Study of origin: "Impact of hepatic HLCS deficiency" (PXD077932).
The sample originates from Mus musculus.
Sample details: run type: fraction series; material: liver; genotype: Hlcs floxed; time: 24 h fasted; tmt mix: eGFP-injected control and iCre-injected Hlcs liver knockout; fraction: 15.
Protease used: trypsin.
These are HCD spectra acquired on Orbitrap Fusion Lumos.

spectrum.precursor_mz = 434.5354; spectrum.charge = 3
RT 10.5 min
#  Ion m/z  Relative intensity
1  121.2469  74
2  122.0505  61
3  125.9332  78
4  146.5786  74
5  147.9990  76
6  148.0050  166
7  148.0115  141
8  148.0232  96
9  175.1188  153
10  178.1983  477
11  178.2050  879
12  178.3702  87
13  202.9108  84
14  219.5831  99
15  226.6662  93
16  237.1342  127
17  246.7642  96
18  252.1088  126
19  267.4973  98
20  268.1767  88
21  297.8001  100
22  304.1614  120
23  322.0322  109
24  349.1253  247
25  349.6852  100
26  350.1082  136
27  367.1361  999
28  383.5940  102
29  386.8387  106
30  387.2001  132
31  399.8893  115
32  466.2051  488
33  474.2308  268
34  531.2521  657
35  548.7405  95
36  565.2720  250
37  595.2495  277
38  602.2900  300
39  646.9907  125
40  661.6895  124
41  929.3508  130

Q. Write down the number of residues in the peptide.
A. It contains 12 residues.

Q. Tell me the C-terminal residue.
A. R, arginine.

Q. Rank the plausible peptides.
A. DNHVVAAGSM(+15.99)ER, 0.99

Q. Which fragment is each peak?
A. 175.12 = y1 | 304.16 = y2 | 349.13 = b3-H2O | 350.11 = b3-NH3 | 367.14 = b3 | 387.20 = y3-CH4SO | 466.21 = b4 | 474.23 = y4-CH4SO | 531.25 = y5-CH4SO | 565.27 = b5 | 595.25 = y5 | 602.29 = y6-CH4SO

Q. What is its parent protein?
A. Nicotinate-nucleotide pyrophosphorylase [carboxylating] (Qprt, Q91X91), residues 172 to 183.

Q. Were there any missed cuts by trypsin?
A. The peptide contains none.